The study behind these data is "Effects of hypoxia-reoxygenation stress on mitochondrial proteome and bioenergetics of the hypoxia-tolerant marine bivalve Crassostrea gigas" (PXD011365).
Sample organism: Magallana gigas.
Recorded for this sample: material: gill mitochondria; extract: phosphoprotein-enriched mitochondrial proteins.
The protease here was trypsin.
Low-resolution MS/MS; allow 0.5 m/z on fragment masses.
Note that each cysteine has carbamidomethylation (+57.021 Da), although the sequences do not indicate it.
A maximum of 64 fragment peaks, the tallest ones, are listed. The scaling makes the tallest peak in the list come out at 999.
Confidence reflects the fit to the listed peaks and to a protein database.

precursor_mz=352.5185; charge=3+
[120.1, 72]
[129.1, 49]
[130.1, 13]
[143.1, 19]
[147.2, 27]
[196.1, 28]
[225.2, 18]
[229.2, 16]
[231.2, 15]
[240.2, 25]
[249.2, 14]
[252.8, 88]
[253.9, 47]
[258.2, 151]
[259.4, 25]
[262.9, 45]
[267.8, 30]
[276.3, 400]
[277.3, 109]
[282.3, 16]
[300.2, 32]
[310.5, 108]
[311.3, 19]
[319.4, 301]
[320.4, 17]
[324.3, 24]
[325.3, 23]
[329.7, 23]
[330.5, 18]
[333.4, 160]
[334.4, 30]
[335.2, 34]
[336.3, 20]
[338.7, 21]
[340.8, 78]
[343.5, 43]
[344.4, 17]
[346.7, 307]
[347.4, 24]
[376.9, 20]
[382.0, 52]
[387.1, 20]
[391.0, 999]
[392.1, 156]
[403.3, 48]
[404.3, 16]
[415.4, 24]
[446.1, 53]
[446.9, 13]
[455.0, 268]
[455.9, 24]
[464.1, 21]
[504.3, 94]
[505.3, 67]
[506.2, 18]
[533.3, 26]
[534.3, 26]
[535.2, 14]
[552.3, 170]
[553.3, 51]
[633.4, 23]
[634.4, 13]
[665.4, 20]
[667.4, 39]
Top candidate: FKFEIDEK (confidence 99%)
Formula: C50H74N10O15 | Theoretical neutral mass: 1054.5335 Da | Precursor error: +0.2 ppm | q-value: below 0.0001 | From protein: Calpain-9 (CGI_10003594, K1PJ80) | Species: Magallana gigas | Neutral mass: 1054.534 Da | Residues whose order the peaks leave open: K2-F3, D6-E7
Peak assignments: 129.1 y1-H2O, 147.2 y1, 252.8 y4(2+), 258.2 b2-H2O or y2-H2O, 276.3 y2 or b2, 333.4 b5(2+), 346.7 precursor-H2O(3+), 455.0 y7(2+), 504.3 y4, 552.3 b4, 553.3 b4+i, 633.4 y5